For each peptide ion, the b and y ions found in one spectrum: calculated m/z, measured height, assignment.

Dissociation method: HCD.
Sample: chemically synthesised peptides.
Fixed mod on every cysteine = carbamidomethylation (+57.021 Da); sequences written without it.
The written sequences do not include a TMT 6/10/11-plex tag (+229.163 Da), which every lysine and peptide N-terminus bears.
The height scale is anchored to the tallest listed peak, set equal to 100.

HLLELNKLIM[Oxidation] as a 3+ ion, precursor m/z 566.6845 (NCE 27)
166.053 54 y1
279.137 39 y2
297.202 10 b3²⁺
361.724 39 b4²⁺
367.229 5 b1
392.221 12 y3
418.266 20 b5²⁺
475.287 22 b6²⁺
480.313 12 b2
488.807 2 y6²⁺
593.397 10 b3
653.916 71 b7²⁺
710.458 100 b8²⁺
722.440 17 b4
749.479 7 y4
767.000 56 b9²⁺
835.524 5 b5
863.522 10 y5
976.606 2 y6

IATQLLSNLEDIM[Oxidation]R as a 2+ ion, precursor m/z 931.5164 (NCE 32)
175.119 26 y1
322.154 6 y2
343.254 100 b1
414.291 62 b2
435.238 66 y3
515.339 34 b3
550.265 18 y4
643.398 43 b4
679.308 4 y5
756.482 50 b5
792.392 5 y6
869.566 47 b6
906.435 6 y7
956.598 15 b7
993.467 15 y8
1070.641 8 b8
1106.551 11 y9
1183.725 6 b9
1219.635 7 y10
1312.767 10 b10
1347.694 3 y11
1427.794 18 b11
1448.741 6 y12
1519.778 5 y13
1540.878 2 b12

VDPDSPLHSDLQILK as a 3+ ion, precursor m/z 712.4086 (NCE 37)
329.239 12 b1
376.276 64 y1
444.266 88 b2
489.360 79 y2
545.790 32 b8²⁺
589.306 22 b9²⁺
591.856 27 y8²⁺
602.444 55 y3
646.820 98 b10²⁺
656.345 64 b4
696.924 5 y10²⁺
703.362 23 b11²⁺
730.502 50 y4
740.440 12 y11²⁺
743.377 54 b5
767.391 29 b12²⁺
823.933 5 b13²⁺
840.430 8 b6
843.586 35 y5
846.480 12 y13²⁺
953.514 100 b7
958.613 27 y6
1045.646 60 y7
1182.704 11 y8

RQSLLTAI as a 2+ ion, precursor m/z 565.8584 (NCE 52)
132.102 100 y1
203.139 39 y2
357.727 67 b4²⁺
386.271 88 b1
414.269 24 b5²⁺
514.330 12 b2
601.362 58 b3
714.446 48 b4
827.530 6 b5

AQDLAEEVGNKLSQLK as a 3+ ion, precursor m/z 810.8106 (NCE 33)
301.207 17 b1
376.276 50 y1
429.266 17 b2
544.293 100 b3
673.432 33 y8²⁺
704.450 33 y4
722.966 50 y9²⁺
787.488 17 y10²⁺
807.449 50 b11²⁺
863.991 33 b12²⁺
887.527 33 y12²⁺
944.069 100 y13²⁺
986.499 17 b7
1001.583 17 y14²⁺

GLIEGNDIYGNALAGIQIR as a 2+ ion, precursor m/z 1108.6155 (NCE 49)
175.119 26 y1
287.192 100 b1
288.203 8 y2
400.276 67 b2
416.262 4 y3
513.360 28 b3
529.346 2 y4
586.367 3 y5
642.402 20 b4
657.404 3 y6
699.424 6 b5
770.488 2 y7
813.467 7 b6
841.525 2 y8
928.494 52 b7
955.568 1 y9
1012.590 2 y10
1041.578 8 b8
1175.653 2 y11
1204.641 1 b9
1261.663 1 b10
1288.737 3 y12

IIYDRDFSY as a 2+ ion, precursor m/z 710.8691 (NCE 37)
182.081 32 y1
269.113 33 y2
343.254 97 b1
445.768 17 b5²⁺
456.338 75 b2
503.282 75 b6²⁺
576.816 12 b7²⁺
619.402 48 b3
620.332 15 b8²⁺
687.310 100 y5
734.429 99 b4
802.337 23 y6
965.400 35 y7
1078.484 76 y8

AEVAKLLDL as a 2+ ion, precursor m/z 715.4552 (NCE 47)
247.129 2 y2
301.207 46 b1
430.250 100 b2
479.310 19 b5²⁺
529.318 43 b3
535.852 6 b6²⁺
600.355 33 b4
649.908 2 b8²⁺
830.555 2 y5
901.592 2 y6
1000.660 1 y7

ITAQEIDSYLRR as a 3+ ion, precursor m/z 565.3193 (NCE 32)
175.119 21 y1
304.187 3 y4²⁺
331.220 1 y2
343.254 7 b1
347.703 100 y5²⁺
405.217 4 y6²⁺
444.304 8 y3
461.759 26 y7²⁺
515.339 14 b3
526.280 2 y8²⁺
607.367 2 y4
643.398 20 b4
676.352 10 y11²⁺
694.399 6 y5
760.420 21 b11²⁺
772.440 39 b5
809.426 5 y6
885.524 3 b6
922.510 2 y7
1000.551 30 b7
1087.583 2 b8
1363.731 1 b10

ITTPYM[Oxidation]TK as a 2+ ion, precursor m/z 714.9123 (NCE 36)
343.254 100 b1
376.276 55 y1
442.741 7 y5²⁺
444.302 63 b2
477.323 34 y2
493.265 1 y6²⁺
545.350 97 b3
624.359 8 y3
787.422 4 y4
805.466 16 b5
884.475 33 y5
952.501 4 b6
985.523 7 y6
1053.549 3 b7
1086.570 18 y7

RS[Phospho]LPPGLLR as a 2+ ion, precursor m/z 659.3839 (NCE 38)
175.119 100 y1
288.203 10 y2
386.271 62 b1
401.287 4 y3
458.309 3 y4
459.244 2 b6²⁺
515.786 8 b7²⁺
555.361 16 y5
572.328 6 b8²⁺
652.414 99 y6
765.498 49 y7
1030.565 4 b7

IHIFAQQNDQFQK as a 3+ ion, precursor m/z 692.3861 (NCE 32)
240.660 7 b2²⁺
252.671 2 y2²⁺
297.202 26 b3²⁺
326.205 3 y3²⁺
343.254 20 b1
370.736 39 b4²⁺
376.276 82 y1
390.234 1 y4²⁺
406.255 42 b5²⁺
470.284 41 b6²⁺
480.313 90 b2
504.334 100 y2
534.314 30 b7²⁺
591.335 12 b8²⁺
593.397 77 b3
648.849 47 b9²⁺
651.403 95 y3
712.878 13 b10²⁺
740.466 59 b4
779.461 32 y4
786.412 5 b11²⁺
811.503 50 b5
850.441 1 b12²⁺
894.488 30 y5
939.561 38 b6
1008.531 30 y6
1067.620 10 b7
1136.590 9 y7
1181.663 4 b8
1264.648 2 y8
1296.690 6 b9
1335.685 2 y9
1424.748 1 b10

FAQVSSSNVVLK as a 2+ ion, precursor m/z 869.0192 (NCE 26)
376.276 95 y1
377.239 55 b1
448.276 45 b2
489.360 82 y2
576.334 72 b3
588.428 53 y3
675.403 88 b4
687.497 12 y4
762.435 33 b5
801.540 14 y5
849.467 21 b6
888.572 24 y6
936.499 14 b7
975.604 38 y7
1050.542 24 b8
1062.636 100 y8
1149.610 46 b9
1161.704 43 y9
1248.679 54 b10
1289.763 34 y10
1360.800 47 y11
1361.763 67 b11